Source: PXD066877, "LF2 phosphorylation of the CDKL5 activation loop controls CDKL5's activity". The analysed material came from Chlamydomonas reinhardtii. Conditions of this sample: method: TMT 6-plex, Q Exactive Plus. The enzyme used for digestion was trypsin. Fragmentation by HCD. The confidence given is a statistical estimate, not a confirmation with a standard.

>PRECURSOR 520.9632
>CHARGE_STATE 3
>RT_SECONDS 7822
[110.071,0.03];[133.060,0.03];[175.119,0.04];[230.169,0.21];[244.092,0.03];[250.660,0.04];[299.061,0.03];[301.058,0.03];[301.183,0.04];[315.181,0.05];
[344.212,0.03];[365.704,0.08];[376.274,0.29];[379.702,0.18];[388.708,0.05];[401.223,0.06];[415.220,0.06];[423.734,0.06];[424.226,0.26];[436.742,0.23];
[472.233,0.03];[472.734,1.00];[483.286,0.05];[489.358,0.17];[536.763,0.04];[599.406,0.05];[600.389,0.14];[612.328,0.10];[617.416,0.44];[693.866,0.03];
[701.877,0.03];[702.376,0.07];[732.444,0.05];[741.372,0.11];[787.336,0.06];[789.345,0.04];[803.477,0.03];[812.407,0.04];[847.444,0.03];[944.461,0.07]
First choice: [TMT6plex]-NREEAN[Deamidated]QLK[TMT6plex], 99%
Error: +0.3 ppm
Bonds covered: 8 of 8
Annotation:
mz,ion
376.274,y1
489.358,y2
617.416,y3
732.444,y4
803.477,y5
344.212,b1
250.660,b2^2+
315.181,b3^2+
379.702,b4^2+
415.220,b5^2+
944.461,b6
472.734,b6^2+
536.763,b7^2+
599.406,y3-18
600.389,y3-17
483.286,b2-17
612.328,b3-17
741.372,b4-17
812.407,b5-17
244.092,N[Deamidated]Q internal
230.169,cleaved tag